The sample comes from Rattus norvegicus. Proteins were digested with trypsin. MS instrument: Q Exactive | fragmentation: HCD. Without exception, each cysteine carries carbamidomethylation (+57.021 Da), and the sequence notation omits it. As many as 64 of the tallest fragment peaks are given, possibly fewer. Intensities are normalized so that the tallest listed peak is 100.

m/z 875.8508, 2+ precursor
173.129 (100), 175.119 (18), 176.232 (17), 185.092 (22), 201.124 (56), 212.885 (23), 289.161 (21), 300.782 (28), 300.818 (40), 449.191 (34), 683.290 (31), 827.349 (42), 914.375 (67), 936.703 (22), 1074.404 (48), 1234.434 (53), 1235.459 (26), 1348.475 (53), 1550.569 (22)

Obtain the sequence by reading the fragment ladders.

A precursor at m/z 875.8508 with charge 2+ means a neutral mass of 1749.687 Da.

We read the y series from the C-terminus, starting from water plus a proton (19.018):
y1 175.119: +156.101 = R
y2 289.161: +114.042 = N
y3 449.191: +160.030 = C(+57.02)
y5 683.290: +234.099 = a gap that fits A + Y, or F + S, or H + P (order open)
y7 827.349: +144.059 = a gap that fits G + S (order open)
y8 914.375: +87.026 = S
y9 1074.404: +160.029 = C(+57.02)
y10 1234.434: +160.030 = C(+57.02)
y11 1348.475: +114.041 = N
y13 1550.569: +202.094 = a gap that fits A + M, or T + T (order open)
Beyond the last y ion, up to the whole peptide (MH+): 200.13 = a gap that fits L/I + S, or T + V (order open)

These steps get as far as [gap 200.13][gap 202.094]NCCS[gap 144.059][gap 234.099]CNR, leaving the gaps open.

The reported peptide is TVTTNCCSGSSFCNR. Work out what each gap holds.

- TV: calculated 200.116, observed 200.13
- TT: calculated 202.095, observed 202.094
- GS: calculated 144.053, observed 144.059
- SF: calculated 234.100, observed 234.099
Total: 1749.687 Da calculated, 1749.687 Da from the precursor.

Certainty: 99%
Fragment ions: 173.129 a2, 914.375 y8, 201.124 b2, 1234.434 y10, 1348.475 y11, 1074.404 y9, 827.349 y7, 449.191 y3, 683.290 y5, 1550.569 y13, 289.161 y2, 175.119 y1